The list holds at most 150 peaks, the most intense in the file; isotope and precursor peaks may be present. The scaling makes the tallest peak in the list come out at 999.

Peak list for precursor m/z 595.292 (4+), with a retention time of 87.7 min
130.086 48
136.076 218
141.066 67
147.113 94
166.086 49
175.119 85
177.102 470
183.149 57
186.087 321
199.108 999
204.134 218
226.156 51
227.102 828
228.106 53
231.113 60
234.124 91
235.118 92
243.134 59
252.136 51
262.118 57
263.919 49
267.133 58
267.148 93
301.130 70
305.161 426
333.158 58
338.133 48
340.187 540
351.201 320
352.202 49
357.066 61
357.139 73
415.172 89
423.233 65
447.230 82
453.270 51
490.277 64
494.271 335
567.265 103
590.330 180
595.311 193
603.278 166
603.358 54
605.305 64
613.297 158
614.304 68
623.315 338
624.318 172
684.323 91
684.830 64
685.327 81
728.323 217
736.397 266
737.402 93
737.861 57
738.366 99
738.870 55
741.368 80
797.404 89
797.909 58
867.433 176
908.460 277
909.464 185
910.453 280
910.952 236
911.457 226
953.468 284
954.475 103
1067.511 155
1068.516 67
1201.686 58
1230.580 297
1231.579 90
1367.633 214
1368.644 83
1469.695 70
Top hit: AGGFPEPELIHYNPKDFDFGK (very strong)
PTMs: none
Monoisotopic mass: 2377.1379 Da
Bonds covered: 13 of 20
Protein's organism: Cajanus cajan
Measured neutral mass: 2377.139 Da
Residues whose order the peaks leave open: A1-G3, P5-E6, P7-E8, P14-K15, F17-D18
Annotated peaks: y1 = 147.113, y2 = 204.134, y3 = 351.201, y5 = 613.297, y6 = 728.323, y8 = 953.468, y9 = 1067.511, y10 = 1230.580, y11 = 1367.633, y11 2+ = 684.323, y13 2+ = 797.404, y15 2+ = 910.453, b3 = 186.087, b4 = 333.158, y1-NH3 = 130.086, a4 = 305.161, int GGF = 262.118, int PEL = 340.187, int HYN = 415.172, int PELI = 453.270, int PELIH = 590.330, int PKDFD = 603.278, imm. Y = 136.076, y3 isotope = 352.202, y5 isotope = 614.304, y11 2+ isotope = 684.830, y11 2+ 2nd isotope = 685.327, y13 2+ isotope = 797.909, y15 2+ isotope = 910.952, y15 2+ 2nd isotope = 911.457, y8 isotope = 954.475, y9 isotope = 1068.516, y10 isotope = 1231.579, y11 isotope = 1368.644

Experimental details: Organism: Cajanus cajan. Recorded for this sample: material: leaf. Enzyme used for proteolysis: trypsin. The instrument in this experiment was Q Exactive HF.